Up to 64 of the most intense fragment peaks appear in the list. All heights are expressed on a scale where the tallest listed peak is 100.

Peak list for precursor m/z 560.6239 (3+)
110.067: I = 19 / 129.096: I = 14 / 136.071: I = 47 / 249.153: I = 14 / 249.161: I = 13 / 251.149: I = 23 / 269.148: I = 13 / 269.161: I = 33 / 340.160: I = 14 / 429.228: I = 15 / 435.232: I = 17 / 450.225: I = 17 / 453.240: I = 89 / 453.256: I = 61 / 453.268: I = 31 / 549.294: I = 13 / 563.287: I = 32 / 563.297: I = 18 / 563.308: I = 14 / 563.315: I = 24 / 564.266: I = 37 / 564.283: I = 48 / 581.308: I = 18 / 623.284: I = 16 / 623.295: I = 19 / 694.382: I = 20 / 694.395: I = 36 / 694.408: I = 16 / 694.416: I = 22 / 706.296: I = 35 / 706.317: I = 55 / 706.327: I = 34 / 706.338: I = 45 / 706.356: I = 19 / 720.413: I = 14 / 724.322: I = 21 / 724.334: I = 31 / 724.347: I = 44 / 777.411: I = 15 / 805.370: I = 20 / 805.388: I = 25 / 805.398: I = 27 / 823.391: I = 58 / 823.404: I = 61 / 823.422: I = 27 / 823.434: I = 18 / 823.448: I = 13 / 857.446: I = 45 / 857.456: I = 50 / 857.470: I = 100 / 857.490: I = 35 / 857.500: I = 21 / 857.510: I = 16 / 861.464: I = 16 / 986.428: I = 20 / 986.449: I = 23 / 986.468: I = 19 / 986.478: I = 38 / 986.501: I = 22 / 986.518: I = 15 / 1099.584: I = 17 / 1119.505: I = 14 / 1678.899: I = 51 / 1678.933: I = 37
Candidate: IHEDQTVYIQPSHL
Estimated confidence: 99%
PTMs: none
Chemical formula: C75H114N20O24
Theoretical neutral mass: 1678.8315 Da
Mass error: +10.9 ppm
Explained intensity: 31%
Protein: Ferric-chelate reductase 1 (FRRS1, Q6ZNA5)
Location: 262-275
Observed mass: 1678.850 Da
Order not fixed by the main ion series: I1-H2, E3-Q5, P11-S12, H13-L14
Peak labels: 269.161 y2; 453.240 y4; 581.308 y5; 694.382 y6; 857.456 y7; 429.228 y7++; 251.149 b2; 623.284 b5; 724.322 b6; 823.391 b7; 986.449 b8; 706.338 b12++; 435.232 y4-H2O; 563.297 y5-H2O; 564.283 y5-NH3; 706.317 b6-H2O; 805.388 b7-H2O

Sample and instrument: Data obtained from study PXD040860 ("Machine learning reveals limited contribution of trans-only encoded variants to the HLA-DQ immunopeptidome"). The analysed material came from Homo sapiens. Sample conditions: run type: fraction series; strain: IHW09075; material: HLA-homozygous B lymphoblastoid cells; medium: RPMI with 15% fetal bovine serum and sodium pyruvate; extract: HLA-DQ-bound peptides (SPVL3 antibody affinity eluate); fraction: RP-HPLC fraction 20. These are peptides measured without any protease digest. Spectra were acquired on TripleTOF 5600.